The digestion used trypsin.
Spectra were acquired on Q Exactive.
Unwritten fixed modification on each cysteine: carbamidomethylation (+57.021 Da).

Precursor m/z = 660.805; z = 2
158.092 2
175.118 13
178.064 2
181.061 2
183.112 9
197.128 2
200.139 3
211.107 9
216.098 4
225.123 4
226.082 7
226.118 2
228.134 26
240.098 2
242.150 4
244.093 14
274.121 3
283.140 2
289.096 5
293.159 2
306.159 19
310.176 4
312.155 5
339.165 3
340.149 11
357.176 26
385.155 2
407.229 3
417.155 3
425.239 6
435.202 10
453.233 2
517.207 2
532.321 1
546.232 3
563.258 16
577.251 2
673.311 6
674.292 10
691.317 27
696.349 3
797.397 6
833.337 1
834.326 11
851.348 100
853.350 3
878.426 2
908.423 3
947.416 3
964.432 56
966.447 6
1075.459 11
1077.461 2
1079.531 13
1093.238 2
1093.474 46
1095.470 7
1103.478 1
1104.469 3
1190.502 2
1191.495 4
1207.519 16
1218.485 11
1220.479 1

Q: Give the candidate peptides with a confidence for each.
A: INELCQQEMR
Reliability: 99%

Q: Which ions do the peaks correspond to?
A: 158.09 -> y1-NH3, 175.12 -> y1, 200.14 -> a2, 211.11 -> b2-NH3, 216.10 -> NE-CO internal, 226.08 -> NE-H2O internal, 228.13 -> b2, 244.09 -> NE internal, 274.12 -> LC internal, 289.10 -> CQ internal, 306.16 -> y2, 339.17 -> b3-H2O, 340.15 -> b3-NH3, 357.18 -> b3, 417.16 -> CQQ internal, 435.20 -> y3, 453.23 -> b4-NH3, 517.21 -> NELC internal, 546.23 -> y4-NH3, 563.26 -> y4, 673.31 -> y5-H2O, 674.29 -> y5-NH3, 691.32 -> y5, 833.34 -> y6-H2O, 834.33 -> y6-NH3, 851.35 -> y6, 964.43 -> y7, 1075.46 -> y8-H2O, 1093.47 -> y8, 1207.52 -> y9

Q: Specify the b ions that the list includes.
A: b2 and b3.